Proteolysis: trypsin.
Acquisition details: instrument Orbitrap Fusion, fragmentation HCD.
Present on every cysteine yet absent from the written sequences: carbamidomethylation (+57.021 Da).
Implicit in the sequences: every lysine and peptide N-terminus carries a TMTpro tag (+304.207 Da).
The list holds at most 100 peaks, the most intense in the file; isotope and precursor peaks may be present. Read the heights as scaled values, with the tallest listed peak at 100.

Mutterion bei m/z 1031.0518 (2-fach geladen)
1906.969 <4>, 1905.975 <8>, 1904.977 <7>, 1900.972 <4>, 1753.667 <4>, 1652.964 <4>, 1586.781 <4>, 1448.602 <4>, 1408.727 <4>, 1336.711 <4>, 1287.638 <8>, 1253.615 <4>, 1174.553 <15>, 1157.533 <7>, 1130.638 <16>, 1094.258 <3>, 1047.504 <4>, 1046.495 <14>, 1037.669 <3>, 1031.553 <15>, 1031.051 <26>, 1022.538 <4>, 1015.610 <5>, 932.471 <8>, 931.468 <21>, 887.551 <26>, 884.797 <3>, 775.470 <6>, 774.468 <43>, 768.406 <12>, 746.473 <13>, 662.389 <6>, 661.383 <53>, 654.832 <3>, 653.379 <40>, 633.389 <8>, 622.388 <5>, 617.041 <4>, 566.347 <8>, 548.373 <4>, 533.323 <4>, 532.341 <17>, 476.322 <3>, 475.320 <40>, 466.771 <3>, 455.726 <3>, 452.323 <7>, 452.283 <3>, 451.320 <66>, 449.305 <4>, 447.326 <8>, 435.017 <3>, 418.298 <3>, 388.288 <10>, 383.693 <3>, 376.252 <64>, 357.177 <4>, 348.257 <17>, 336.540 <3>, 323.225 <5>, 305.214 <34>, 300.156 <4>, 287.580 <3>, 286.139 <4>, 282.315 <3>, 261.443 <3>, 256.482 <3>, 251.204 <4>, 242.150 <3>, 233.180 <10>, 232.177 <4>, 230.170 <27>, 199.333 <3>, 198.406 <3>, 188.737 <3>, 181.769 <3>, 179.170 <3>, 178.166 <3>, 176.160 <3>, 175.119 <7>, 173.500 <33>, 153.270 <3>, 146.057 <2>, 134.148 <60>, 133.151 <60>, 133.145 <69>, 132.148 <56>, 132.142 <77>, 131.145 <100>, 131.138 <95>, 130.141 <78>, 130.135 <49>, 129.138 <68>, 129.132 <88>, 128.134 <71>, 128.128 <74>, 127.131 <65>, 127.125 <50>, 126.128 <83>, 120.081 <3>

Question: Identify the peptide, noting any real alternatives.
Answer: AVGEIIQDYDSDK
Match probability: 0.99

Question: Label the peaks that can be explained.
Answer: 451.320: y1+, 566.347: y2+, 653.379: y3+, 768.406: y4+, 931.468: y5+, 1046.495: y6+, 1174.553: y7+, 1287.638: y8+, 1586.781: y11+, 376.252: b1+, 475.320: b2+, 532.341: b3+, 661.383: b4+, 774.468: b5+, 887.551: b6+, 1015.610: b7+, 1130.638: b8+, 1408.727: b10+, 1157.533: y7-NH3+, 348.257: a1+, 447.326: a2+, 633.389: a4+, 746.473: a5+, 1022.538: prec-NH3++, 1031.051: prec++, 242.150: int. IQ, 286.139: int. VGE, 300.156: int. GEI, 357.177: int. IQD, 305.214: cleaved tag, 126.128: tag reporter, 127.125: tag reporter, 127.131: tag reporter, 128.128: tag reporter, 128.134: tag reporter, 129.132: tag reporter, 129.138: tag reporter, 130.135: tag reporter, 130.141: tag reporter, 131.138: tag reporter, 131.145: tag reporter, 132.142: tag reporter, 132.148: tag reporter, 133.145: tag reporter, 133.151: tag reporter, 134.148: tag reporter, 452.323: y1+ M+1, 476.322: b2+ M+1, 662.389: b4+ M+1, 775.470: b5+ M+1, 932.471: y5+ M+1, 1031.553: prec++ M+1, 1047.504: y6+ M+1

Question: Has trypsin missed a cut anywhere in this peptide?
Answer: Count: 0.

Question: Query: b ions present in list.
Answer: b1, b2, b3, b4, b5, b6, b7, b8 and b10.

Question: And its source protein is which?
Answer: Copine-9 (Cpne9, Q5BJS7), residues 336 to 348; the same sequence is also encoded elsewhere (other genes: 1).

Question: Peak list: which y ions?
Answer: y1, y2, y3, y4, y5, y6, y7, y8 and y11.